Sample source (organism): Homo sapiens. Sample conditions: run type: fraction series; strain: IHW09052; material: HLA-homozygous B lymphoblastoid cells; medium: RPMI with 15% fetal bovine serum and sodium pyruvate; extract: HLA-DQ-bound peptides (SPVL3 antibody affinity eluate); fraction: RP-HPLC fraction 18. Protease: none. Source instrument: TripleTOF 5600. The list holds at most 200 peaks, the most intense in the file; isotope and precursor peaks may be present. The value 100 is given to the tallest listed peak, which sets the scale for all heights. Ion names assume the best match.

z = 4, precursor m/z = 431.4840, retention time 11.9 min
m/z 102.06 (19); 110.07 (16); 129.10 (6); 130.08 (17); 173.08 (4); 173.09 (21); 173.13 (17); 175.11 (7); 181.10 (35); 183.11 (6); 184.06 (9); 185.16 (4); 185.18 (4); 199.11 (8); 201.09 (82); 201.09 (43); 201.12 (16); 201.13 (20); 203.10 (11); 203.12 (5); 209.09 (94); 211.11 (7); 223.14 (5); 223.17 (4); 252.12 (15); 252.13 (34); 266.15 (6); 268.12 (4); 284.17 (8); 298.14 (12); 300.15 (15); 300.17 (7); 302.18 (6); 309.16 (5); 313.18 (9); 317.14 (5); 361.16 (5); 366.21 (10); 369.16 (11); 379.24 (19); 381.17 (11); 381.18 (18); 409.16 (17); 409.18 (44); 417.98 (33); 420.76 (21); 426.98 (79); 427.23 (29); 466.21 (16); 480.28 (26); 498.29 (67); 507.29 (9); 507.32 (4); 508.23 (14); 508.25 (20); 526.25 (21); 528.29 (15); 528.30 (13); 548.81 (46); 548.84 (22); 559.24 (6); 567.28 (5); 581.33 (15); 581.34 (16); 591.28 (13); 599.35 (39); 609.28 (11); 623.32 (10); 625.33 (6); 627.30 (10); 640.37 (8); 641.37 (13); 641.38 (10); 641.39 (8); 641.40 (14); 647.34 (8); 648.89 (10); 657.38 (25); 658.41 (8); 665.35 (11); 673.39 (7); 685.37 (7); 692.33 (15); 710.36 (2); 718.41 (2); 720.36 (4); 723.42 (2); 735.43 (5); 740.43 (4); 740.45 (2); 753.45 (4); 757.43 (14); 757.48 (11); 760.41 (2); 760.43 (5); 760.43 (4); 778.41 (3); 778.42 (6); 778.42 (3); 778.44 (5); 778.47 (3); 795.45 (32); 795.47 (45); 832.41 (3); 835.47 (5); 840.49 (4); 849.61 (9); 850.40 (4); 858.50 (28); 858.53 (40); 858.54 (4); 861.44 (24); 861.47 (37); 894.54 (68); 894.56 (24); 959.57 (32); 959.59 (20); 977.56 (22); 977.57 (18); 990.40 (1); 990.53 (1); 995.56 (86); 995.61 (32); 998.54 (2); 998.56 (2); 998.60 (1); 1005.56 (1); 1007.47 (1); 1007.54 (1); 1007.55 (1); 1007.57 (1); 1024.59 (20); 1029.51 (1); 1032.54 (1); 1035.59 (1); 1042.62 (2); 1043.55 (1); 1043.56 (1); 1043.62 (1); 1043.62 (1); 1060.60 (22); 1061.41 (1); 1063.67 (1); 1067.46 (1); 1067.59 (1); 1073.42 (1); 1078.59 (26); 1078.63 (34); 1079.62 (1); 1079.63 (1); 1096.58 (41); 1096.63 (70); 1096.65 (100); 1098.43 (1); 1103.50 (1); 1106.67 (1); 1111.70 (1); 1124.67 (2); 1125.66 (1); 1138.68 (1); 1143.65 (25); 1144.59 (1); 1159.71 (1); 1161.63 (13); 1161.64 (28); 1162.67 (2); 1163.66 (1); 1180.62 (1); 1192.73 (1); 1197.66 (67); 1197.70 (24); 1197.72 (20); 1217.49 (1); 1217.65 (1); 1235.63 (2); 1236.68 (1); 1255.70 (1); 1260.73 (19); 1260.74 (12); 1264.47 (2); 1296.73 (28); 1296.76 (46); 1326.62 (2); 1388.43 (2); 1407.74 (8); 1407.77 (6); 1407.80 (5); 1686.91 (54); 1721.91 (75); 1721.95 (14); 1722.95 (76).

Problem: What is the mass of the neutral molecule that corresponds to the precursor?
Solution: The neutral mass is 1721.907 Da, from (m/z − 1.00728) × 4.

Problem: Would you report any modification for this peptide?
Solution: No modification to report.

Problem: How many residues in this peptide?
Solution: The peptide has 15 residues.

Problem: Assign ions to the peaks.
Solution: y6 795.45 | y7 894.54 | y8 995.56 | y8 2+ 498.29 | y9 1096.63 | y9 2+ 548.81 | y9 3+ 366.21 | y10 1197.66 | y10 2+ 599.35 | y11 1296.76 | y11 2+ 648.89 | b3 298.14 | b5 526.25 | b6 627.30 | b12 1296.73 | y5-NH3 665.35 | y6-NH3 778.44 | y8-H2O 977.56 | y9-H2O 1078.63 | y10-NH3 1180.62 | y12-H2O 1407.74 | y13-NH3 2+ 740.43 | b2-H2O 209.09 | b4-H2O 409.18 | b5-H2O 508.23 | b6-H2O 609.28 | b7-H2O 710.36 | b12-NH3 2+ 640.37 | b13-NH3 2+ 718.41 | a1 102.06 | a2 199.11 | parent-H2O 4+ 426.98 | parent-NH3 4+ 427.23 | internal AEV 300.15 | Imm-H 110.07 | y9-H2O M+1 1079.62 | y9-H2O M+1 1079.63

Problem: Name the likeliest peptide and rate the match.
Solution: EPAEVTTTVLVRRDH
Conf.: 99%

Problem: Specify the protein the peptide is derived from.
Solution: Intercellular adhesion molecule 1 (ICAM1, P05362), residues 165 to 179.